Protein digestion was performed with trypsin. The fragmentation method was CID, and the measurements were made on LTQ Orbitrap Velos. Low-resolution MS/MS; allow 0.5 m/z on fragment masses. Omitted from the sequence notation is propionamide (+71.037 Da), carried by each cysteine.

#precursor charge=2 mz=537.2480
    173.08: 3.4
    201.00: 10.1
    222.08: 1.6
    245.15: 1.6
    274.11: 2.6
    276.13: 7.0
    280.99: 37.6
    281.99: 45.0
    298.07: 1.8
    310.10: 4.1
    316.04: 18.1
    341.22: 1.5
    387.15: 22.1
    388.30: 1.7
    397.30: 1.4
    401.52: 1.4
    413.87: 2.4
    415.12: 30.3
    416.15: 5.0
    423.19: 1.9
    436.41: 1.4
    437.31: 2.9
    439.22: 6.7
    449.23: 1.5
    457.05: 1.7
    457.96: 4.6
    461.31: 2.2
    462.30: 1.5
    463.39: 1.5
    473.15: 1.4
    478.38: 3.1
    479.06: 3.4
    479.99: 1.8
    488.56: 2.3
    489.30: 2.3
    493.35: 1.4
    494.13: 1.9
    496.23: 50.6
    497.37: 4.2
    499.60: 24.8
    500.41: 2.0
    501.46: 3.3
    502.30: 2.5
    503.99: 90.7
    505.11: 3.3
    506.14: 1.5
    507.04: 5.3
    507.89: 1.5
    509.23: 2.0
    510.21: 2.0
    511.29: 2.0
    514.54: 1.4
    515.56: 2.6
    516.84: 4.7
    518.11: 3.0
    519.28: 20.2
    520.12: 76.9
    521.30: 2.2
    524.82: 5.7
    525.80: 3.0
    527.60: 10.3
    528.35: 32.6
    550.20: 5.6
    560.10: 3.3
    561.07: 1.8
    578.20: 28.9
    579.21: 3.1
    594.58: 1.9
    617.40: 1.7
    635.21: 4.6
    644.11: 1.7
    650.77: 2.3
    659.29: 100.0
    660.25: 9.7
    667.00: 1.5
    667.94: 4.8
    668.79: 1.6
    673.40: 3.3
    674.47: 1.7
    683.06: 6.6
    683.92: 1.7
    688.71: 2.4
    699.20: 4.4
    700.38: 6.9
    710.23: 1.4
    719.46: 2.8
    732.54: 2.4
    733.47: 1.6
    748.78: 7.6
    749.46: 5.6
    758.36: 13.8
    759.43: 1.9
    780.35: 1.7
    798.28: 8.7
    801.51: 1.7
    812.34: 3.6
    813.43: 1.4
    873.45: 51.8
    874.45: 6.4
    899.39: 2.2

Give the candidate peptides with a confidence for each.
AEDVYGYTR (0.99)

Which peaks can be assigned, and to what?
{"173.08": "a2", "201.00": "b2", "276.13": "y2", "316.04": "b3", "387.15": "a4", "415.12": "b4", "416.15": "b4 isotope", "439.22": "y3", "496.23": "y4", "497.37": "y4 isotope", "528.35": "precursor-H2O++", "550.20": "a5", "578.20": "b5", "579.21": "b5 isotope", "635.21": "b6", "659.29": "y5", "660.25": "y5 isotope", "758.36": "y6", "759.43": "y6 isotope", "798.28": "b7", "873.45": "y7", "874.45": "y7 isotope", "899.39": "b8"}

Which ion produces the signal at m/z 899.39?
m/z 899.39 is assigned as b8, that is, the first 8 residues (AEDVYGYT), charge 1+.

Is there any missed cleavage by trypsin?
No missed cleavages.

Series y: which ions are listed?
y2, y3, y4, y5, y6 and y7.

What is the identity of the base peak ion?
Identity of m/z 659.29: y5 - the last 5 residues (YGYTR), charge 1+.